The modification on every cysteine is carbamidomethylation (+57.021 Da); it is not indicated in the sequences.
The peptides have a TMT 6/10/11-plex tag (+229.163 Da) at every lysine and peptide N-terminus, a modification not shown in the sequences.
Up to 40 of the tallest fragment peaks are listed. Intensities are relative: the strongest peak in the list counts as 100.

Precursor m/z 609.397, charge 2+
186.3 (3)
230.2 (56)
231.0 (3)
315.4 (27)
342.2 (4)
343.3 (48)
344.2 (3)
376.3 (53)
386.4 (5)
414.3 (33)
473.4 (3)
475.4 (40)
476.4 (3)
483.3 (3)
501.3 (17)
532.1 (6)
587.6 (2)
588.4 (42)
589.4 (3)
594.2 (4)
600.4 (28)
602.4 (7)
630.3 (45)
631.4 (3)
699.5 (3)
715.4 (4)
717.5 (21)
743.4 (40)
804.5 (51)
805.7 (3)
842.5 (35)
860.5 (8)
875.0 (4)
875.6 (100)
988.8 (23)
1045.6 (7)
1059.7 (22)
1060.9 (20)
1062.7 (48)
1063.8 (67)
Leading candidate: IASEIVK
Reliability: very high
PTMs: only the fixed ones
Formula: C50[13C]8H102N10[15N]2O15
Calculated monoisotopic mass: 1216.7797 Da
Bond coverage: 6 of 6
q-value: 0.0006
From protein: Small ribosomal subunit protein eS1 (PAPYR_7899, A0ABQ9YMN6)
Species: Paratrimastix pyriformis
Measured neutral mass: 1216.779 Da
Fragment ions:
mz,ion
315.4,a1
343.3,b1
376.3,y1
386.4,a2
414.3,b2
473.4,a3
475.4,y2
476.4,y2 iso1
483.3,b3-H2O
501.3,b3
588.4,y3
589.4,y3 iso1
600.4,prec-H2O^2
602.4,a4
630.3,b4
631.4,b4 iso1
699.5,y4-H2O
715.4,a5
717.5,y4
743.4,b5
804.5,y5
805.7,y5 iso1
842.5,b6
875.6,y6

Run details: Organism of origin: Paratrimastix pyriformis. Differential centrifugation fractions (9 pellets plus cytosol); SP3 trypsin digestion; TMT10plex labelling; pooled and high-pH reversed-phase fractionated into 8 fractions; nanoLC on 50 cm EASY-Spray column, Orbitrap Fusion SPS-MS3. Conditions of this sample: material: cells; tmt channels: differential centrifugation subcellular fractions (LOPIT). The proteins underwent trypsin digestion. Instrument: Orbitrap Fusion; fragmentation: CID. Fragment masses are of low resolution, good to about 0.5 m/z.